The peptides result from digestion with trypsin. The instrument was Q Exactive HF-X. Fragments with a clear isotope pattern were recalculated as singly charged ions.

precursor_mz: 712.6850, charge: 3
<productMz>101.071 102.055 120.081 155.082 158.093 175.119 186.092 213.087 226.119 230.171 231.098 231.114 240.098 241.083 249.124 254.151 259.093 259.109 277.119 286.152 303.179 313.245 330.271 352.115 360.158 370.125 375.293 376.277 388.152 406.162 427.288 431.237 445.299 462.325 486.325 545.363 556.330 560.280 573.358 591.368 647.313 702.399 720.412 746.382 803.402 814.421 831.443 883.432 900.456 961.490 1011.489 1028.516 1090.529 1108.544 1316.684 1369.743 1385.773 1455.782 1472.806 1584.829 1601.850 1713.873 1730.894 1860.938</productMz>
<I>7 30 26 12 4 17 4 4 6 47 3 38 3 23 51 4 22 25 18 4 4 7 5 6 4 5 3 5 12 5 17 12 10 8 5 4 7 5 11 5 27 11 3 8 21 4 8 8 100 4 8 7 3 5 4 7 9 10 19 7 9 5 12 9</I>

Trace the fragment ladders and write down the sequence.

Precursor (3+) at m/z 712.6850: neutral mass 2135.033 Da.

y ladder, read from the C-terminal end, beginning with water plus a proton (19.018):
y1 175.119: +156.101 = R
y2 303.179: +128.060 = Q
y3 431.237: +128.058 = Q
y4 560.280: +129.043 = E
y5 647.313: +87.033 = S
y6 746.382: +99.069 = V
y7 803.402: +57.020 = G
y8 900.456: +97.054 = P
y9 1028.516: +128.060 = Q
y10 1385.773: +357.257 = K(+229.16)
y11 1472.806: +87.033 = S
y12 1601.850: +129.044 = E
y13 1730.894: +129.044 = E
Remaining mass between the last y ion and MH+: 405.15 = an unassigned stretch

Take a proton (1.007) as the start and read the b series from the N-terminus:
b2 277.119: +276.112 = tentatively E + F, order unknown
b3 406.162: +129.043 = E
b? 1108.544: +702.382 = an unassigned stretch

What the steps support is {276.112}EEESK[+229.1629]QPGVSEQQR; they leave the rest open.

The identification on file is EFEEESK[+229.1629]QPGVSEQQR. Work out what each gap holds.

Gap 276.112 -> EF (276.111)
The whole peptide comes to 2135.033 Da, against 2135.033 measured.

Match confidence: 99%
Labelled peaks: 900.456 (y8), 249.124 (a2), 230.171 (tag ion), 102.055 (a1), 647.313 (y5), 120.081 (imm F), 259.109 (b2-H2O), 241.083 (int. EE-H2O), 259.093 (int. EE), 803.402 (y7), 1472.806 (y11), 277.119 (b2), 175.119 (y1), 427.288 (int. SK[+229.1629]-H2O), 155.082 (int. PG), 388.152 (b3-H2O), 1730.894 (y13), 431.237 (y3), 573.358 (int. SK[+229.1629]Q), 702.399 (int. ESK[+229.1629]Q), 1455.782 (y11-NH3), 445.299 (int. SK[+229.1629]), 1601.850 (y12), 1385.773 (y10), 1011.489 (y9-NH3), 746.382 (y6), 883.432 (y8-NH3), 101.071 (imm Q), 1584.829 (y12-NH3), 1028.516 (y9), 226.119 (int. QP), 486.325 (int. K[+229.1629]Q), 560.280 (y4), 406.162 (b3), 1713.873 (y13-NH3), 1108.544 (b7), 303.179 (y2), 254.151 (int. PGV), 286.152 (y2-NH3), 158.093 (y1-NH3), 231.098 (int. EE-CO), 1090.529 (b7-H2O)